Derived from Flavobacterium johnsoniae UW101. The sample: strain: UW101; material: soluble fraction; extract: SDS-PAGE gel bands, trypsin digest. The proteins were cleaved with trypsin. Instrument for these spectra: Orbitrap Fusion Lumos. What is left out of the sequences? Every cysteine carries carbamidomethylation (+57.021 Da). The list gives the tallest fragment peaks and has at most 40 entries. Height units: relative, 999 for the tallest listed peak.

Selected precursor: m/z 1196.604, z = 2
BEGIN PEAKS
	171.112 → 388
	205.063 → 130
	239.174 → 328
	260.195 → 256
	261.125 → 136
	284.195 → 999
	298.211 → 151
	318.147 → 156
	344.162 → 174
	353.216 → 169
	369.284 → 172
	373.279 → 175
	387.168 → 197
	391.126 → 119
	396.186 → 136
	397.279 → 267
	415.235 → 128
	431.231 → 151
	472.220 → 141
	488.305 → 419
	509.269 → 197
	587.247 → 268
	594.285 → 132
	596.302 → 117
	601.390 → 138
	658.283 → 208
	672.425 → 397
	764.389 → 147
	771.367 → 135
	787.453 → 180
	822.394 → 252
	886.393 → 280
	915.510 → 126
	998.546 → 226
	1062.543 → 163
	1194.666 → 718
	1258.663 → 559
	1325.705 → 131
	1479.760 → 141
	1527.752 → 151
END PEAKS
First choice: VAIIMGSISDM[Oxidation]PVM[Oxidation]QDAIDILK - more likely than not, 70%; alternatively VAIIM[Oxidation]GSISDMPVM[Oxidation]QDAIDILK - less likely, 30%
Same sequence; the site is what is uncertain.
Taxon: Flavobacterium johnsoniae
Peak annotations (top candidate):
mz,ion
260.195,y2
373.279,y3
488.305,y4
601.390,y5
672.425,y6
787.453,y7
915.510,y8
1062.543,y9
1258.663,y11
171.112,b2
284.195,b3
397.279,b4
998.546,y9-CH4SO
1194.666,y11-CH4SO
369.284,a4
298.211,internal AII
344.162,internal M[Oxidation]PV
391.126,internal M[Oxidation]QD
415.235,internal IIMG
472.220,internal PVM[Oxidation]Q
587.247,internal PVM[Oxidation]QD
658.283,internal PVM[Oxidation]QDA